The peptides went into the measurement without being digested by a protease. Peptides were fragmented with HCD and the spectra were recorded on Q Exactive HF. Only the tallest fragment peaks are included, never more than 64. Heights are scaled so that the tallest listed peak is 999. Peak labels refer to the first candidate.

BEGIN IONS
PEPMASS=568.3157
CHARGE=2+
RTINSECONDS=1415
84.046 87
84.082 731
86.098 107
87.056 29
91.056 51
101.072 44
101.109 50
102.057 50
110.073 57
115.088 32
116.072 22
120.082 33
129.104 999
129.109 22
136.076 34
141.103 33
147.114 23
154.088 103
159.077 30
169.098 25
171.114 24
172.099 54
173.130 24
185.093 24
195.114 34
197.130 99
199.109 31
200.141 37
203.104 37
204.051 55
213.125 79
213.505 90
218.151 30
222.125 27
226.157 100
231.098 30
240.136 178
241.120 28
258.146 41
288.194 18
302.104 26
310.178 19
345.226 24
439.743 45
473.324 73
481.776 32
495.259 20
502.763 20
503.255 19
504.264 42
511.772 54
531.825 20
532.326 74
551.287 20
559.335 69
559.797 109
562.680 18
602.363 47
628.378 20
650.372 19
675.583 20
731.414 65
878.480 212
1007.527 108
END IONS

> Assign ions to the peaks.
84.082 immonium K-NH3; 878.480 y7; 240.136 b2-H2O; 559.797 precursor-NH3++; 1007.527 y8; 86.098 immonium L/I; 84.046 immonium E-H2O; 473.324 y4; 731.414 y6; 101.109 a1; 102.057 immonium E; 602.363 y5; 439.743 y7++; 504.264 y8++; 258.146 b2; 120.082 immonium F; 241.120 b2-NH3; 171.114 y2-H2O; 345.226 y3; 495.259 y8-H2O++; 502.763 b8++

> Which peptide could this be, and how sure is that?
KEFEEKRGL - near certain

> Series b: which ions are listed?
b2 and b8.

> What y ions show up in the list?
y3, y4, y5, y6, y7 and y8.